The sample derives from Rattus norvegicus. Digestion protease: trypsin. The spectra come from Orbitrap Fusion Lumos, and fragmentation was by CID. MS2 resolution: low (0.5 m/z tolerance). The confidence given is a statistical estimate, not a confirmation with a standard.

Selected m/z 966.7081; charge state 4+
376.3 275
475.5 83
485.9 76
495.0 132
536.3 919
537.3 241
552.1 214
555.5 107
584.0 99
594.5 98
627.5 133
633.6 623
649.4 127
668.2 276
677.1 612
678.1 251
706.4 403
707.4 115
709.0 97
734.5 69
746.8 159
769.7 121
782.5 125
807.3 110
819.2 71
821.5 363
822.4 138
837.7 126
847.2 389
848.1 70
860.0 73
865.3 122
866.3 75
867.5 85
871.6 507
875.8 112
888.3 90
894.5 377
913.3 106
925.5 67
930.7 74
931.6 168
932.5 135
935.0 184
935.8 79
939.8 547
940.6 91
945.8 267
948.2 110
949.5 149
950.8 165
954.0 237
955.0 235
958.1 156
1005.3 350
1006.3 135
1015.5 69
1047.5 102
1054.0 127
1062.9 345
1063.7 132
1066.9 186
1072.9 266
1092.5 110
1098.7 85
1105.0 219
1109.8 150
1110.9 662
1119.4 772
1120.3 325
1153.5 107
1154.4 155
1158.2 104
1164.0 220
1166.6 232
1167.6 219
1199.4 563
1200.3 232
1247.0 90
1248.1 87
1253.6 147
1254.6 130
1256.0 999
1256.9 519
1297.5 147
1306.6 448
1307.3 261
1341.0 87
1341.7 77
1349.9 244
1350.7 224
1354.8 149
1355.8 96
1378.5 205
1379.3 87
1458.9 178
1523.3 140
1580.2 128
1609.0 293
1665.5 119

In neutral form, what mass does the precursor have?
3862.803 Da, where the mass equals 4 times (m/z − 1.00728).

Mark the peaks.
{"y1+": 376.3, "y2+": 536.3, "y3+": 649.4, "y4+": 706.4, "y5+": 821.5, "y6+": 949.5, "y6++": 475.5, "y7++": 555.5, "y8+": 1166.6, "y8++": 584.0, "y9+": 1253.6, "y9++": 627.5, "y10+": 1354.8, "y11++": 734.5, "b3+": 594.5, "b7++": 495.0, "b8++": 552.1, "b9++": 633.6, "b10++": 677.1, "b12++": 782.5, "b13++": 847.2, "b14++": 875.8, "b15++": 939.8, "b16++": 1005.3, "b17++": 1062.9, "b18++": 1119.4, "b19++": 1199.4, "b20++": 1256.0, "b21++": 1306.6, "b22++": 1349.9, "b23++": 1378.5, "b26++": 1580.2, "y6-H2O+": 931.6, "y7-NH3+": 1092.5, "b7-H2O++": 485.9, "b15-H2O++": 930.7, "y2+ isotope": 537.3, "y4+ isotope": 707.4, "y5+ isotope": 822.4, "y9+ isotope": 1254.6, "y10+ isotope": 1355.8}

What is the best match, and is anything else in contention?
(tmt)-LHNPPTVNYSPNEGQMDLC(cam)ITSGC(cam)QDGLC(cam)K(tmt)
Certainty: 99%

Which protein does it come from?
Kynurenine/alpha-aminoadipate aminotransferase, mitochondrial (Aadat, Q64602), residues 94 to 123.

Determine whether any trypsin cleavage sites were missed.
Missed cleavages: none.

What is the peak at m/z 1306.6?
For m/z 1306.6, the assignment is b21++: the first 21 residues (LHNPPTVNYSPNEGQMDLCIT), charge 2+.

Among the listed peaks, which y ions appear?
y1, y2, y3, y4, y5, y6, y7, y8, y9, y10 and y11.